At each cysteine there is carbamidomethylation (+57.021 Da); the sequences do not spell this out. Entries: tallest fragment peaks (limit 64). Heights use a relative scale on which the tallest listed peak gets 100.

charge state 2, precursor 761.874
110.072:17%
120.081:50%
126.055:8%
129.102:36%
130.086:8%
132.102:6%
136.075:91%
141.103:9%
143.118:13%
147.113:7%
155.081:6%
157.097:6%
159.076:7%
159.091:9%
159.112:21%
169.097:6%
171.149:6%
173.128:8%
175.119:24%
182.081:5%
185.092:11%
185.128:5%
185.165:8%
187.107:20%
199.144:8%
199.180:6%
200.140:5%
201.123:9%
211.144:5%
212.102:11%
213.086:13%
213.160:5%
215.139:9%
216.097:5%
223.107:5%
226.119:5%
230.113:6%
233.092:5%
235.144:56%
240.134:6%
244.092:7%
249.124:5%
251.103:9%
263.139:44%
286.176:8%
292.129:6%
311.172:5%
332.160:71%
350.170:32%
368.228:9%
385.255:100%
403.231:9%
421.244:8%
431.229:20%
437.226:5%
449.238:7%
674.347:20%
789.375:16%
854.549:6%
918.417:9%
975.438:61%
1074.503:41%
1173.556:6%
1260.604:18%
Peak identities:
- 175.119: y1 +R
- 385.255: y3 +PL
- 674.347: y6 +SSD
- 789.375: y7 +D
- 918.417: y8 +E
- 975.438: y9 +G
- 1074.503: y10 +V
- 1260.604: y12 +SV
- 263.139: b2 +VY
- 350.170: b3 +S
- 449.238: b4 +V
- 368.228: y3-17
- 332.160: b3-18
- 431.229: b4-18
- 235.144: a2
- 421.244: a4
- 129.102: internal-VG-28
- 157.097: internal-VG
- 159.112: internal-SV-28
- 169.097: internal-SV-18
- 171.149: internal-VV-28
- 185.092: internal-DP-28
- 187.107: internal-SV
- 199.144: internal-VV
- 211.144: internal-PL
- 213.086: internal-DP
- 223.107: internal-YS-28
- 233.092: internal-YS-18
- 251.103: internal-YS
- 286.176: internal-SVV
- 136.075: immonium Y
Best match: VYSVVGEDSSDPLR
Reliability: high
Mods: none; Matched intensity: 74%; Observed mass: 1521.733 Da

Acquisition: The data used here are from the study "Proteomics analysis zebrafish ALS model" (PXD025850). The sample material stems from Danio rerio. Conditions of this sample: material: whole larvae; time: 6 days post fertilization. Cleavage enzyme: trypsin. The instrument used was Q Exactive.